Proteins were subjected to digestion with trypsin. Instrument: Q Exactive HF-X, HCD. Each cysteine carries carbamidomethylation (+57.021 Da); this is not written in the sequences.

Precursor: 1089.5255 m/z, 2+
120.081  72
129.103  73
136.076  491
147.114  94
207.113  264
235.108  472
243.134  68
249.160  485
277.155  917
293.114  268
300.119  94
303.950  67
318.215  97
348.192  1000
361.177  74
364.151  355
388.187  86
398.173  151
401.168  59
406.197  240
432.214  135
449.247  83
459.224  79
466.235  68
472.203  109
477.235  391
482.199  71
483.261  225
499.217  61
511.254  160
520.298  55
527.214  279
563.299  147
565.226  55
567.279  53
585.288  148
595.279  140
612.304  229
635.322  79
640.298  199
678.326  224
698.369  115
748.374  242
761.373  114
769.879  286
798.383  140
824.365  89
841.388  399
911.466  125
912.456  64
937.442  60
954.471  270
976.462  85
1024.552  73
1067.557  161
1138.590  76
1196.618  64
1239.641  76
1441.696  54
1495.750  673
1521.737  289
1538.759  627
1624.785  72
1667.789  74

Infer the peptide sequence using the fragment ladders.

Neutral precursor mass: 2177.036 Da, from m/z 1089.5255 at charge 2+.

y series from the C-terminal end, starting value H2O + H+ (19.018):
y1 147.114: +128.096 = K
y2 318.215: +171.101 = K(+43.01)
y4 563.299: +245.084 = a gap, perhaps M + N
y5 678.326: +115.027 = D
y6 841.388: +163.062 = Y
y7 954.471: +113.083 = L/I
y8 1067.557: +113.086 = L/I
y9 1138.590: +71.033 = A
y10 1239.641: +101.051 = T
y12 1441.696: +202.055 = a gap, perhaps D + S
y13 1538.759: +97.063 = P
y14 1667.789: +129.030 = E
Last y ion to whole peptide (MH+): 510.25 = a stretch that the mass alone does not identify

The b series is read from the N-terminus and starts from a proton (1.007):
b2 277.155: +276.148 = a gap, perhaps L/I + Y
b3 348.192: +71.037 = A
b4 511.254: +163.062 = Y
b5 640.298: +129.044 = E

So far the sequence reads {276.148}AYEP{202.055}TALLYD{245.084}K[+43.0058]K, with masses in place of the unread parts. Read L as L or I.

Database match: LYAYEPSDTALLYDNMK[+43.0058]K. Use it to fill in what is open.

LY weighs 276.147, for the gap of 276.148.
SD weighs 202.059, for the gap of 202.055.
NM weighs 245.083, for the gap of 245.084.
The peptide's calculated mass is 2177.035 Da.

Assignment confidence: probable
Assigned peaks: y(1)-H2O+ 129.103 | Y immonium 136.076 | y(1)+ 147.114 | internal-YA-CO 207.113 | internal-YA 235.108 | a(2)+ 249.160 | b(2)+ 277.155 | internal-YE 293.114 | internal-PSD 300.119 | y(2)+ 318.215 | b(3)+ 348.192 | internal-AYE 364.151 | internal-YAY 398.173 | internal-PSDT 401.168 | internal-PSDTA 472.203 | a(4)+ 483.261 | b(4)+ 511.254 | internal-YAYE 527.214 | y(4)+ 563.299 | internal-PSDTAL 585.288 | a(5)+ 612.304 | b(5)+ 640.298 | y(5)+ 678.326 | y(13)-NH3++ 761.373 | y(13)++ 769.879 | y(6)-NH3+ 824.365 | y(6)+ 841.388 | y(7)-NH3+ 937.442 | y(7)+ 954.471 | y(8)+ 1067.557 | y(9)+ 1138.590 | y(10)+ 1239.641 | y(12)+ 1441.696 | y(13)-NH3+ 1521.737 | y(13)+ 1538.759 | y(14)+ 1667.789